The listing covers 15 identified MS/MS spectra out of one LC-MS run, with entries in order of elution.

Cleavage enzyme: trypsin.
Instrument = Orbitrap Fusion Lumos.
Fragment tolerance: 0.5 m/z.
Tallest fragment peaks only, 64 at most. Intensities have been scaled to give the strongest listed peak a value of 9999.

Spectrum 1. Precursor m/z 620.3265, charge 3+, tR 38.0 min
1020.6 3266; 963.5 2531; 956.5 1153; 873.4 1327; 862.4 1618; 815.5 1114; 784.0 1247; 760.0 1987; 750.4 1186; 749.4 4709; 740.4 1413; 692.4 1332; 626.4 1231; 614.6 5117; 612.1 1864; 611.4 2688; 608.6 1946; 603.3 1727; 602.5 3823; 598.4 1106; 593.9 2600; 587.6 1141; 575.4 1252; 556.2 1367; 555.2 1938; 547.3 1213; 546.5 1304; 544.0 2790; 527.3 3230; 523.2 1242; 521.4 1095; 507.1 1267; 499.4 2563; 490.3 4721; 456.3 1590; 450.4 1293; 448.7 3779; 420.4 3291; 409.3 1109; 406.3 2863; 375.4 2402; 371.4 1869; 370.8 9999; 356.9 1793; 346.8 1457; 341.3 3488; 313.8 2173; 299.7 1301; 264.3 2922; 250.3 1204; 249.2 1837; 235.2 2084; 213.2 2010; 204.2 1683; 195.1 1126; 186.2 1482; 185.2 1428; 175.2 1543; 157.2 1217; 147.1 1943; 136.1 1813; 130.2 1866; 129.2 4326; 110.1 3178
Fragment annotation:
147.1 y_1
204.2 y_2
341.3 y_3
456.3 y_4
555.2 y_5
692.4 y_6
346.8 y_6++
448.7 y_8++
299.7 y_8+++
963.5 b_9
760.0 b_14++
129.2 y_1-H2O
186.2 y_2-H2O
575.4 b_11-H2O++
375.4 b_7++ or y_7++
749.4 y_7 or b_7
614.6 p-H2O+++
110.1 Imm-H
Shortlist:
1. EPRAPVVTIM[+15.9949]GHVDHGK (prob. 0.99)
Modified residues: oxidation on M10
Matched intensity: 32%
Backbone bonds with an ion: 7 of 16
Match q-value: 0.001
Termini: one end was not made by the enzyme

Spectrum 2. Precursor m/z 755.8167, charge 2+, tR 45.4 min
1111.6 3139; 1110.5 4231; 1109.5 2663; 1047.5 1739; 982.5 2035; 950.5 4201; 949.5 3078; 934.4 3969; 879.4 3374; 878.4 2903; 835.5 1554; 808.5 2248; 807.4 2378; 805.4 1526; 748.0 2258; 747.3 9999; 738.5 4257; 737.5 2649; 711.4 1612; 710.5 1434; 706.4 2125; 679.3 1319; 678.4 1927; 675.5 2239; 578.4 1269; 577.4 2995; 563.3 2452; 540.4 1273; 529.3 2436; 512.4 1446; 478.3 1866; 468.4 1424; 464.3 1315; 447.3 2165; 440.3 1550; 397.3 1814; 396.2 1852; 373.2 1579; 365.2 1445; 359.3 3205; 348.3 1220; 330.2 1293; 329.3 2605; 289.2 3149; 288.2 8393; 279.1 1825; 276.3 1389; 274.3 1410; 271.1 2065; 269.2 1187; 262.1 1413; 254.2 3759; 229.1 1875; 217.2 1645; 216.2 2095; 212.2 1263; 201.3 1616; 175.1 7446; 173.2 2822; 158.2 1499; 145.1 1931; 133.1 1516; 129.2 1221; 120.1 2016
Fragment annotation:
175.1 y_1
274.3 y_2
563.3 y_4
678.4 y_5
807.4 y_6
878.4 y_7
949.5 y_8
1109.5 y_9
173.2 b_2
288.2 b_3
158.2 y_1-NH3
145.1 a_2
373.2 a_4
Shortlist:
1. TADLC[+57.0215]AAEDEC[+57.0215]VR isolated at M+1 (prob. 0.99)
Modified residues: carbamidomethylation on C5 and carbamidomethylation on C11
Matched intensity: 26%
Backbone bonds with an ion: 10 of 12
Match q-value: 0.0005

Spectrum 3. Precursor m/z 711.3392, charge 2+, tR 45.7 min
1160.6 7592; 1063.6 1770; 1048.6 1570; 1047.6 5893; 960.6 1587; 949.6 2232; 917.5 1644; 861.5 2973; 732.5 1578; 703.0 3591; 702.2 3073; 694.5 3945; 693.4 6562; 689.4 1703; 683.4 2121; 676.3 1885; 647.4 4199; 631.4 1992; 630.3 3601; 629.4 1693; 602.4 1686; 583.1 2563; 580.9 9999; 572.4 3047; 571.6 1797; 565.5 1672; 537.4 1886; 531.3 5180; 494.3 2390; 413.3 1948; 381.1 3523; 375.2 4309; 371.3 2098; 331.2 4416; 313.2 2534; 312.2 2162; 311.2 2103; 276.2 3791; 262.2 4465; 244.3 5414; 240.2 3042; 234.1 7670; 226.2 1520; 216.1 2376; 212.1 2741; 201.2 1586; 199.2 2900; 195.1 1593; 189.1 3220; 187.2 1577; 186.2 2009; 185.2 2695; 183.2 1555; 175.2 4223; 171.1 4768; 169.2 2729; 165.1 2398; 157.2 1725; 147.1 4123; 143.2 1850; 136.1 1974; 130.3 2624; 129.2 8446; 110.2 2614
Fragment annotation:
147.1 y_1
244.3 y_2
531.3 y_5
630.3 y_6
949.6 y_8
1063.6 y_9
1160.6 y_10
580.9 y_10++
262.2 b_2
129.2 y_1-H2O
226.2 y_2-H2O
313.2 y_3-H2O
413.3 y_4-NH3
234.1 a_2
331.2 y_3 or a_3
702.2 p-H2O++
Shortlist:
1. C[+57.0215]TPNTW[+31.9898]VTVSPK (prob. 0.85)
2. anything else (prob. 0.15)
Modified residues: carbamidomethylation on C1 and dioxidation on W6
Matched intensity: 37%
Backbone bonds with an ion: 7 of 11
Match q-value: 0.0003

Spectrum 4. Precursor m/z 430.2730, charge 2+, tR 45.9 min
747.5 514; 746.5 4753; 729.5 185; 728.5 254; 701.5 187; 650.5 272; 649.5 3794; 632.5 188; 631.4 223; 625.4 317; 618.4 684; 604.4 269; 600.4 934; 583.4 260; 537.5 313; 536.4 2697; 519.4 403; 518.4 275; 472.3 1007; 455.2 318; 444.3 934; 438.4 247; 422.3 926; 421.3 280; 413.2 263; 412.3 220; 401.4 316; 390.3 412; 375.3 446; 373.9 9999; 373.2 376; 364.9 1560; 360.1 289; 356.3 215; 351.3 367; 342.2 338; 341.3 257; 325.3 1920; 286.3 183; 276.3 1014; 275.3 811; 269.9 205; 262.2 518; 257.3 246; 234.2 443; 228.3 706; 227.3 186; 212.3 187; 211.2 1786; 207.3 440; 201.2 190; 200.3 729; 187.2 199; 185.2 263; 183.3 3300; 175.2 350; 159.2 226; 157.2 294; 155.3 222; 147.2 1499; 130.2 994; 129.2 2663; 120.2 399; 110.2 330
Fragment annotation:
147.2 y_1
275.3 y_2
422.3 y_3
536.4 y_4
649.5 y_5
325.3 y_5++
746.5 y_6
373.9 y_6++
211.2 b_2
438.4 b_4
129.2 y_1-H2O
257.3 y_2-H2O
518.4 y_4-H2O
519.4 y_4-NH3
631.4 y_5-H2O
728.5 y_6-H2O
183.3 a_2
120.2 Imm-F
537.5 y_4 iso1
650.5 y_5 iso1
747.5 y_6 iso1
Shortlist:
1. LPLNFKK (prob. 0.90)
Modified residues: none
Matched intensity: 67%
Backbone bonds with an ion: 6 of 6

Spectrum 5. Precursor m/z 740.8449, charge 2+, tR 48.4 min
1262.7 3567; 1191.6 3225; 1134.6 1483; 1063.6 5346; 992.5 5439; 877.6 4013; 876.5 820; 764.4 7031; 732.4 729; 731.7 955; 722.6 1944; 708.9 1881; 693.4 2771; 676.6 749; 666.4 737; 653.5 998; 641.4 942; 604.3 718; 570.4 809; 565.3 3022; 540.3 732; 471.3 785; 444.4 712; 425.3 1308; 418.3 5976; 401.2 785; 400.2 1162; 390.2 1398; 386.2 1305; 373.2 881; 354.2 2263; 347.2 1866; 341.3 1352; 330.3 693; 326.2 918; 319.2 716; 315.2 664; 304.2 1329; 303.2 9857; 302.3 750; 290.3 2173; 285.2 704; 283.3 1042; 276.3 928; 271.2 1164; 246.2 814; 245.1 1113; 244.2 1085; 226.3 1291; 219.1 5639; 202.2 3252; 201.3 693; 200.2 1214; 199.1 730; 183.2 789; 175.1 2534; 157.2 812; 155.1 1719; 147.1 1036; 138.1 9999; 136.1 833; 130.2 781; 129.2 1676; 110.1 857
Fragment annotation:
175.1 y_1
246.2 y_2
303.2 y_3
418.3 y_4
565.3 y_5
693.4 y_6
764.4 y_7
877.6 y_8
992.5 y_9
1063.6 y_10
1134.6 y_11
1191.6 y_12
1262.7 y_13
219.1 b_2
290.3 b_3
347.2 b_4
604.3 b_7
157.2 y_1-H2O
285.2 y_3-H2O
471.3 b_6-H2O
319.2 a_4
390.2 a_5
400.2 b_5-H2O or y_4-H2O
731.7 p-H2O++
Shortlist:
1. AM[+15.9949]AGAADIAQFN[+0.9840]GAR (prob. 0.95)
Modified residues: oxidation on M2 and deamidation on N12
Matched intensity: 57%
Backbone bonds with an ion: 13 of 14
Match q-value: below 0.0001

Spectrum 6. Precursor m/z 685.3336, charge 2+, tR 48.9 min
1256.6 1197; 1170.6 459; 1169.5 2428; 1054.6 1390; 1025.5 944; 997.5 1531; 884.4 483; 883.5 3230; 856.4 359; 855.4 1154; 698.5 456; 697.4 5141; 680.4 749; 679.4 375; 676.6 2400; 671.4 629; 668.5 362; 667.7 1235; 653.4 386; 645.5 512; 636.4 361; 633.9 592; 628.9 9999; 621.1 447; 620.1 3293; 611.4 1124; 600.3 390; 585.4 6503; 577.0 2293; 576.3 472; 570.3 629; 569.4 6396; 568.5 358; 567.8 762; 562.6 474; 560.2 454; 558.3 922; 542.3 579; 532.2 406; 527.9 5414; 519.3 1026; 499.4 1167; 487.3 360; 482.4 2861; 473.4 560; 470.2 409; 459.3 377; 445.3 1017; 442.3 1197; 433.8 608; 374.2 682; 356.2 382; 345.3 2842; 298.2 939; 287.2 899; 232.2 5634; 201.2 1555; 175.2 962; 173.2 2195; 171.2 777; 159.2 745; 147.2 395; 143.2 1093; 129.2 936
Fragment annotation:
175.2 y_1
232.2 y_2
345.3 y_3
482.4 y_4
569.4 y_5
697.4 y_6
883.5 y_7
442.3 y_7++
997.5 y_8
499.4 y_8++
1054.6 y_9
527.9 y_9++
1169.5 y_10
585.4 y_10++
1256.6 y_11
628.9 y_11++
201.2 b_2
487.3 b_5
1025.5 b_9
679.4 y_6-H2O
680.4 y_6-NH3
576.3 y_10-H2O++
298.2 b_3-H2O
356.2 b_4-NH3
470.2 b_5-NH3
173.2 a_2
459.3 a_5
676.6 p-H2O++
159.2 Imm-W
570.3 y_5 iso1
698.5 y_6 iso1
884.4 y_7 iso1
1170.6 y_10 iso1
Shortlist:
1. ISN[+0.9840]GNWQSHIGR (prob. 0.99)
Modified residues: deamidation on N3
Matched intensity: 74%
Backbone bonds with an ion: 11 of 11

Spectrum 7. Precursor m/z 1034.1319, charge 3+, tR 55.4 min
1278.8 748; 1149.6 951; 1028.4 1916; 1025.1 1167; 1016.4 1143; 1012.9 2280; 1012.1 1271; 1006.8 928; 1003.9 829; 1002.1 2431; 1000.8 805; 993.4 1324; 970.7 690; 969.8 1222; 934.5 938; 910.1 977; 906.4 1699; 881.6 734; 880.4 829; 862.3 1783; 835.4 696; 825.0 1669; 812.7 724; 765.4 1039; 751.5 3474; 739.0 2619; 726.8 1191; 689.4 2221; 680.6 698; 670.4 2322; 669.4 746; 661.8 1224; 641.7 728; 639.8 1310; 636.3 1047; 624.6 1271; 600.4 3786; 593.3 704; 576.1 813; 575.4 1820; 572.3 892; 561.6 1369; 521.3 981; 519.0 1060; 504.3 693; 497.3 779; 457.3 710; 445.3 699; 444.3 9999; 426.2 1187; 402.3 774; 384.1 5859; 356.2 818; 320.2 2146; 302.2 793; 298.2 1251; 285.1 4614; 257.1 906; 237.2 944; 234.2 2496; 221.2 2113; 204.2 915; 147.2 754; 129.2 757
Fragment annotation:
147.2 y_1
234.2 y_2
444.3 y_4
600.4 y_5
751.5 y_6
880.4 y_7
519.0 y_8++
1149.6 y_9
1278.8 y_10
739.0 y_12++
825.0 y_14++
910.1 y_16++
285.1 b_2
384.1 b_3
521.3 b_4
636.3 b_5
765.4 b_6
993.4 b_8
497.3 b_8++
641.7 b_10++
670.4 b_11++
726.8 b_12++
812.7 b_14++
129.2 y_1-H2O
426.2 y_4-H2O
257.1 a_2
356.2 a_3
575.4 y_9++ or b_15+++
689.4 y_11++ or b_18+++
862.3 b_15++ or b_7-NH3
1028.4 p-H2O+++
445.3 y_4 iso1
Shortlist:
1. M[+15.9949]HVHDENNEC[+57.0215]GIGDVVEIREC[+47.9847]RPLSK (prob. 0.85)
2. anything else (prob. 0.15)
Modified residues: oxidation on M1, carbamidomethylation on C10 and trioxidation on C21
Matched intensity: 63%
Backbone bonds with an ion: 19 of 25
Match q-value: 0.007

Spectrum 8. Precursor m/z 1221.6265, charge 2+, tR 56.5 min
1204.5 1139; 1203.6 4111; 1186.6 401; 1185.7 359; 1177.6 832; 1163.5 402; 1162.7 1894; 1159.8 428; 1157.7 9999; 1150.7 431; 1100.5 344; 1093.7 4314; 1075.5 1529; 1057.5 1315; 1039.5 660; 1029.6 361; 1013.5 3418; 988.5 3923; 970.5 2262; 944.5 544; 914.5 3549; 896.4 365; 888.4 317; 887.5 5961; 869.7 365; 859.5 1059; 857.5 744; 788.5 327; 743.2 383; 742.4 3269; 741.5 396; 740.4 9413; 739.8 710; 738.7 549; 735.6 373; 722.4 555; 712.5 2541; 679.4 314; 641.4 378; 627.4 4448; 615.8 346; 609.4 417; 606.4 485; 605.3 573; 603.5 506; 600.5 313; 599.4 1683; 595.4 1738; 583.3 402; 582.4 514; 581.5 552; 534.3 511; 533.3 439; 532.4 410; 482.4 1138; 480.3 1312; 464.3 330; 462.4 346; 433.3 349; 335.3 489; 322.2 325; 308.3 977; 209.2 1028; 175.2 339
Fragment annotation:
175.2 y_1
209.2 b_2
308.3 b_3
480.3 b_5
627.4 b_6
740.4 b_7
887.5 b_8
988.5 b_9
1075.5 b_10
1203.6 b_11
532.4 y_4-H2O
533.3 y_4-NH3
679.4 y_5-H2O
609.4 b_6-H2O
722.4 b_7-H2O
970.5 b_9-H2O
1057.5 b_10-H2O
1185.7 b_11-H2O
1186.6 b_11-NH3
599.4 a_6
712.5 a_7
859.5 a_8
741.5 b_7 iso1
888.4 b_8 iso1
1204.5 b_11 iso1
Shortlist:
1. AHVGDFIFTSKLVDGRFPDYR isolated at M+2 (prob. 0.95)
Modified residues: none
Matched intensity: 52%
Backbone bonds with an ion: 10 of 20
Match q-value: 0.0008

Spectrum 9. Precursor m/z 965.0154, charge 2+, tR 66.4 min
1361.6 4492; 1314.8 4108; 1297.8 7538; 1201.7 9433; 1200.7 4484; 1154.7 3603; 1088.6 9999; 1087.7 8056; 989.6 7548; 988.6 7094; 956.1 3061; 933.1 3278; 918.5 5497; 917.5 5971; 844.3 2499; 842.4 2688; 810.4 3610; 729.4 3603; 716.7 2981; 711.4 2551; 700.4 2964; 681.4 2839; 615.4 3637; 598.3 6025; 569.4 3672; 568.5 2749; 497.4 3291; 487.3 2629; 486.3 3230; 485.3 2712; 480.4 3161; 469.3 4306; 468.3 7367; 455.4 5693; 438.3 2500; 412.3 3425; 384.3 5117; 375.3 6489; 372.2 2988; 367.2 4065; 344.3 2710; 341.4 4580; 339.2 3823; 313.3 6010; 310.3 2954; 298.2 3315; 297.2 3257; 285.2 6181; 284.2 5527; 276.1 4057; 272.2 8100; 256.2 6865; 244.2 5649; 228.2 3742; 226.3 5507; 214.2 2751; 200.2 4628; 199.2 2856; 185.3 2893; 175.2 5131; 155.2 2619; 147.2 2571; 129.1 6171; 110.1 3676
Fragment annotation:
175.2 y_1
272.2 y_2
468.3 y_4
569.4 y_5
917.5 y_8
988.6 y_9
1087.7 y_10
1200.7 y_11
244.2 b_2
372.2 b_4
486.3 b_5
615.4 b_6
297.2 b_3-H2O
298.2 b_3-NH3
598.3 b_6-NH3
711.4 b_7-NH3
344.3 a_4
700.4 a_7
Shortlist:
1. DKAGNEIIVASNFTPVPR isolated at M+1 (prob. 0.95)
Modified residues: none
Matched intensity: 30%
Backbone bonds with an ion: 12 of 17
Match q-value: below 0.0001

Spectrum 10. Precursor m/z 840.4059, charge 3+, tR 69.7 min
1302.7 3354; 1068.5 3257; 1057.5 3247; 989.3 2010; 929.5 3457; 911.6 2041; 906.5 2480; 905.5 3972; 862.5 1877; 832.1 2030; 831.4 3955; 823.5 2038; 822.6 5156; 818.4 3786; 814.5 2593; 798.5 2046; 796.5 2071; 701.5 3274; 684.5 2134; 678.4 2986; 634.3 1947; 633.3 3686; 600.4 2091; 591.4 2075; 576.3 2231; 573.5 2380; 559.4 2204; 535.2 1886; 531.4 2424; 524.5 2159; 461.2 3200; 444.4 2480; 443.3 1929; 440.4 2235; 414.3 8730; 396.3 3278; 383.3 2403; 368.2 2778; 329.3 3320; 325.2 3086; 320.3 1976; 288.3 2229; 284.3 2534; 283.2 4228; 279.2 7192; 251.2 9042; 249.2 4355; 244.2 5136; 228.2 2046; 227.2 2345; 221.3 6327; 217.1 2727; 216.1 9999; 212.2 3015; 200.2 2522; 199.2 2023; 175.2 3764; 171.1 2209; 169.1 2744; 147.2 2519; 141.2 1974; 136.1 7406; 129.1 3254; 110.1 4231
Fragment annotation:
147.2 y_1
244.2 y_2
461.2 y_4
288.3 y_5++
818.4 y_7
905.5 y_8
1068.5 y_9
591.4 y_10++
822.6 y_14++
169.1 b_2
283.2 b_3
396.3 b_4
559.4 b_5
129.1 y_1-H2O
227.2 y_2-NH3
443.3 y_4-H2O
798.5 b_14-H2O++
368.2 a_4
531.4 a_5 or b_10++
136.1 Imm-Y
906.5 y_8 iso1
Shortlist:
1. APNLYQTSEGYLLYSKDNGC[+57.0215]PK isolated at M+1 (prob. 0.98)
Modified residues: carbamidomethylation on C20
Matched intensity: 33%
Backbone bonds with an ion: 13 of 21
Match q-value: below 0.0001

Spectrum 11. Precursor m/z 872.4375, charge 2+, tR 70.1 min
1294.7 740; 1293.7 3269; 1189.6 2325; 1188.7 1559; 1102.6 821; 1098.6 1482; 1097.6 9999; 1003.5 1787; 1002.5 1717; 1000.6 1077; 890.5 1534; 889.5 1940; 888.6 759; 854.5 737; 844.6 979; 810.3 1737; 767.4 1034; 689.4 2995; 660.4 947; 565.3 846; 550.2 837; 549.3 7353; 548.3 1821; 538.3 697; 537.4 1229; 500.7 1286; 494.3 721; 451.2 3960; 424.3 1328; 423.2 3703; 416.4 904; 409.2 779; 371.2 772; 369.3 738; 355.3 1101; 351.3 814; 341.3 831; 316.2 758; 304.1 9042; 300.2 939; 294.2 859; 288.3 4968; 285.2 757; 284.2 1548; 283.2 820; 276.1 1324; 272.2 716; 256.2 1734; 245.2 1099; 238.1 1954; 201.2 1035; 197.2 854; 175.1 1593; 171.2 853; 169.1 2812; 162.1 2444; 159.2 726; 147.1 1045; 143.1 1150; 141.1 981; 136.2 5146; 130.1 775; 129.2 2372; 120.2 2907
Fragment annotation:
175.1 y_1
288.3 y_2
689.4 y_6
1000.6 y_9
500.7 y_9++
1097.6 y_10
549.3 y_10++
1293.7 y_12
141.1 b_2
304.1 b_3
451.2 b_4
548.3 b_5
276.1 a_3
423.2 a_4
120.2 Imm-F
136.2 Imm-Y
1098.6 y_10 iso1
1294.7 y_12 iso1
Shortlist:
1. [+26.0157]-GGYFPVPPVDSAQDIR (prob. 0.90)
Modified residues: an acetaldehyde adduct on the N-terminus
Matched intensity: 54%
Backbone bonds with an ion: 9 of 15
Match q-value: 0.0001

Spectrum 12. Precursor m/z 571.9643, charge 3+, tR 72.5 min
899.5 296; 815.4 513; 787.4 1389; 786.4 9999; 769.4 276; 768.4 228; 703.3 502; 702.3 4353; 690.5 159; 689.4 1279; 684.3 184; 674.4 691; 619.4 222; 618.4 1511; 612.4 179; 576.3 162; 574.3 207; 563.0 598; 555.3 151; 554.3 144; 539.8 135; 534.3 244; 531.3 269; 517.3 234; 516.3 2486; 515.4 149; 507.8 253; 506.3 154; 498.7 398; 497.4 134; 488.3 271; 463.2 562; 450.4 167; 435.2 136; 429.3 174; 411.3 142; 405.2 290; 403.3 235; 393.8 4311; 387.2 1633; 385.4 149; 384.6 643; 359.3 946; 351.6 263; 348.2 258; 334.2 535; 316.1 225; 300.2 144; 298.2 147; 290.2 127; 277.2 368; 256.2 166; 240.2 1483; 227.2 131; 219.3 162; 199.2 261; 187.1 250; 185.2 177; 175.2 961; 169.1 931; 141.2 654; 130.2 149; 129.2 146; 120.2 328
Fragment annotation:
175.2 y_1
403.3 y_3
531.3 y_4
618.4 y_5
689.4 y_6
786.4 y_7
393.8 y_7++
899.5 y_8
169.1 b_2
240.2 b_3
387.2 b_4
516.3 b_5
702.3 b_7
815.4 b_8
768.4 y_7-H2O
769.4 y_7-NH3
141.2 a_2
359.3 a_4
488.3 a_5
674.4 a_7
120.2 Imm-F
517.3 b_5 iso1
619.4 y_5 iso1
690.5 y_6 iso1
703.3 b_7 iso1
787.4 y_7 iso1
Shortlist:
1. [+26.0157]-AAAFEGELIPASQIDR (prob. 0.90)
Modified residues: an acetaldehyde adduct on the N-terminus
Matched intensity: 80%
Backbone bonds with an ion: 12 of 15
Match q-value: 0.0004

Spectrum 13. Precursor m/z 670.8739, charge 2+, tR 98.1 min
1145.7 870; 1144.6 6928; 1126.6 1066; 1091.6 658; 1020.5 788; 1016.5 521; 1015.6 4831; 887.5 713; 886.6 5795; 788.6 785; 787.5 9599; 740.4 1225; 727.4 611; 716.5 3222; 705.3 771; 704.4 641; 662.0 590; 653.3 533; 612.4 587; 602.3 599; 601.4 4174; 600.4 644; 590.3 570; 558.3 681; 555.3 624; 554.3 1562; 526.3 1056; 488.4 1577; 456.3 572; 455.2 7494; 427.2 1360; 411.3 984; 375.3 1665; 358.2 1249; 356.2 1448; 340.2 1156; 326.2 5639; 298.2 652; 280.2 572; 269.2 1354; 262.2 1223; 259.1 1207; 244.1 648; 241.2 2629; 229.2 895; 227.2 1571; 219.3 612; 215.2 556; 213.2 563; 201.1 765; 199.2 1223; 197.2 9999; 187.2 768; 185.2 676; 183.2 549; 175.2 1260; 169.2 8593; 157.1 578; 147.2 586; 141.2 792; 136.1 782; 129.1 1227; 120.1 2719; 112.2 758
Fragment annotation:
175.2 y_1
262.2 y_2
375.3 y_3
488.4 y_4
601.4 y_5
716.5 y_6
787.5 y_7
886.6 y_8
1015.6 y_9
1144.6 y_10
197.2 b_2
326.2 b_3
455.2 b_4
554.3 b_5
740.4 b_7
157.1 y_1-H2O
244.1 y_2-H2O
358.2 y_3-NH3
1126.6 y_10-H2O
169.2 a_2
298.2 a_3
427.2 a_4
526.3 a_5
662.0 p-H2O++
456.3 b_4 iso1
555.3 b_5 iso1
602.3 y_5 iso1
788.6 y_7 iso1
887.5 y_8 iso1
1016.5 y_9 iso1
1145.7 y_10 iso1
Shortlist:
1. [+26.0157]-VAEEVADLLLSR (prob. 0.85)
2. anything else (prob. 0.15)
Modified residues: an acetaldehyde adduct on the N-terminus
Matched intensity: 74%
Backbone bonds with an ion: 10 of 11
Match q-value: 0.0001

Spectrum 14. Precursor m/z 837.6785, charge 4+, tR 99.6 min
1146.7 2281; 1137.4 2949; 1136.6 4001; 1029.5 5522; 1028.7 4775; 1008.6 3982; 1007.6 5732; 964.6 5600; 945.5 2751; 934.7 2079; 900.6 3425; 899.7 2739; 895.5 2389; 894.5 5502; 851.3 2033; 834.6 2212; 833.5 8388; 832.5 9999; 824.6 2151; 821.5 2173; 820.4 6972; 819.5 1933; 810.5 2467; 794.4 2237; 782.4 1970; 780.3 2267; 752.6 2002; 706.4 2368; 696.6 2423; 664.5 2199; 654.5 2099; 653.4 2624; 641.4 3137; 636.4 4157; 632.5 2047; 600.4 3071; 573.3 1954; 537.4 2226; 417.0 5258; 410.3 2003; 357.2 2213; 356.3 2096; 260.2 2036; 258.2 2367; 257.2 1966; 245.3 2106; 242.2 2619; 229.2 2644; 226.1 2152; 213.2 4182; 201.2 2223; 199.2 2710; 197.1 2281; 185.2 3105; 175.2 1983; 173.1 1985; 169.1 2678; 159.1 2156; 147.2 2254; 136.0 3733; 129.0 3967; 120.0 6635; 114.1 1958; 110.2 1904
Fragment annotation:
147.2 y_1
260.2 y_2
537.4 y_4
636.4 y_5
832.5 y_7
417.0 y_7++
945.5 y_8
573.3 y_10++
257.2 b_2
356.3 b_3
794.4 b_7
851.3 b_8
696.6 b_13++
899.7 b_16++
600.4 b_16+++
1028.7 b_18++
242.2 y_2-H2O
1136.6 b_20-H2O++
653.4 a_6
129.0 y_1-H2O or b_2++
229.2 a_2 or b_4++
1007.6 b_9 or y_17++
110.2 Imm-H
120.0 Imm-F
136.0 Imm-Y
Shortlist:
1. [+26.0157]-VMVTSHLGRPTEGEYNEEFSLLPVVNYLK (prob. 0.85)
2. anything else (prob. 0.15)
Modified residues: an acetaldehyde adduct on the N-terminus
Matched intensity: 43%
Backbone bonds with an ion: 14 of 28
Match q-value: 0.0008

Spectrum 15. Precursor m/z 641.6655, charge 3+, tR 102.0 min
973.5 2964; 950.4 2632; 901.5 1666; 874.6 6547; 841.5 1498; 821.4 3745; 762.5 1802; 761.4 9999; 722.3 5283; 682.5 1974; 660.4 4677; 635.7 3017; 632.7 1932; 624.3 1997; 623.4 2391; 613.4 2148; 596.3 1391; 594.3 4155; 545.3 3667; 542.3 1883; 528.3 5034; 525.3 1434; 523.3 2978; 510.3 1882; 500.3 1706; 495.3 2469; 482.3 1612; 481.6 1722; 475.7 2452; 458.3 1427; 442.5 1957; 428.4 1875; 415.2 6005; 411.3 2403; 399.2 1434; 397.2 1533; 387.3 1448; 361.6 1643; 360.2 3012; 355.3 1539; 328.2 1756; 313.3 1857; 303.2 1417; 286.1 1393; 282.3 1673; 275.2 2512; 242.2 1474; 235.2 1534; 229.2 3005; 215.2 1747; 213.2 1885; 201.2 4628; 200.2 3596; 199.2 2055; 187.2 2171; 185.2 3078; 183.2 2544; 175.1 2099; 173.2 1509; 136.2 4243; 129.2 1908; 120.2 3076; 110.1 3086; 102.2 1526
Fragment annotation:
175.1 y_1
387.3 y_3
458.3 y_4
545.3 y_5
660.4 y_6
761.4 y_7
874.6 y_8
973.5 y_9
303.2 b_2
360.2 b_3
523.3 b_4
594.3 b_5
722.3 b_6
821.4 b_7
950.4 b_8
475.7 b_8++
525.3 b_9++
528.3 y_5-NH3
623.4 b_11-H2O++
275.2 a_2
495.3 a_4
635.7 p-H2O+++
120.2 Imm-F
136.2 Imm-Y
762.5 y_7 iso1
Shortlist:
1. [+26.0157]-EFGYAQVEVLTDSALVR (prob. 0.90)
Modified residues: an acetaldehyde adduct on the N-terminus
Matched intensity: 51%
Backbone bonds with an ion: 14 of 16
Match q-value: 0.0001